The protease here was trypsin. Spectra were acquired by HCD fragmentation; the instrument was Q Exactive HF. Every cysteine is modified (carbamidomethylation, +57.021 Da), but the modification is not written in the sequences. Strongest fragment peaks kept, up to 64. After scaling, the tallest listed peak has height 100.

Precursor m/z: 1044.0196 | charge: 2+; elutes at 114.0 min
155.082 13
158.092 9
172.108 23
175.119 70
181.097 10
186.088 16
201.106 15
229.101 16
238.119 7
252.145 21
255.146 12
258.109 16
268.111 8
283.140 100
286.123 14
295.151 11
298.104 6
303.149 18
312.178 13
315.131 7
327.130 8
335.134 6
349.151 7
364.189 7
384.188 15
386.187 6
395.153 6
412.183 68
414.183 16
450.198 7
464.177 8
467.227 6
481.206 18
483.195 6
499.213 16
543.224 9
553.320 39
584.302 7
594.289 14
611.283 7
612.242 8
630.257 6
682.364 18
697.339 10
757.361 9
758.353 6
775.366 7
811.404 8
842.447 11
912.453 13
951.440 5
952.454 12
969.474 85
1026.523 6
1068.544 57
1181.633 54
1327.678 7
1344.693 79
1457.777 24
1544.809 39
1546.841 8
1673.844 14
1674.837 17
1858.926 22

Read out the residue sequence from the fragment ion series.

The precursor's neutral mass is 2086.025 Da, given m/z 1044.0196 and charge 2+.

Stepping through the y ions from the C-terminus, beginning from water plus a proton (19.018):
y1 175.119: +156.101 = R
y2 312.178: +137.059 = H
y? 553.320: +241.142 = a mass that would fit L/I + Q
y? 682.364: +129.044 = E
y? 811.404: +129.040 = E
y? 912.453: +101.049 = T
y? 969.474: +57.021 = G
y? 1068.544: +99.070 = V
y? 1181.633: +113.089 = L/I
y? 1344.693: +163.060 = Y
y? 1457.777: +113.084 = L/I
y? 1544.809: +87.032 = S
y? 1673.844: +129.035 = E
y? 1858.926: +185.082 = a mass that would fit A + N, or G + Q
Gap from the last y ion to MH+: 228.11 = a mass that would fit D + L/I, or E + V, or M + P

Start at 1.007 (a proton) and follow the b series from the N-terminus:
b2 229.101: +228.094 = a mass that would fit D + L/I, or E + V, or M + P, or N + N
b3 286.123: +57.022 = G
b4 414.183: +128.060 = Q
b5 543.224: +129.041 = E
b6 630.257: +87.033 = S

Combined: <228.094>GQESLYLVGTEE<241.142>HR. These steps give only the mass of each gap. L is written for L/I.

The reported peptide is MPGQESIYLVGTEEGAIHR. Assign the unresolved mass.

The gap of 228.094 is MP, calculated 228.093.
The gap of 241.142 is GAI, calculated 241.143.
The whole peptide comes to 2086.015 Da, against 2086.025 measured.

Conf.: 99%
Peaks accounted for:
155.08 PG internal
158.09 y1-NH3
175.12 y1
186.09 GQ internal
201.11 a2
229.10 b2
258.11 QE internal
268.11 b3-H2O
283.14 PGQ internal
286.12 b3
295.15 y2-NH3
312.18 y2
315.13 GQE internal
364.19 SIY internal
386.19 a4
412.18 PGQE internal
414.18 b4
499.21 PGQES internal
543.22 b5
553.32 y5
612.24 b6-H2O
630.26 b6
682.36 y6
811.40 y7
912.45 y8
952.45 y9-NH3
969.47 y9
1068.54 y10
1181.63 y11
1327.68 y12-NH3
1344.69 y12
1457.78 y13
1544.81 y14
1673.84 y15
1674.84 y15 M+1
1858.93 y17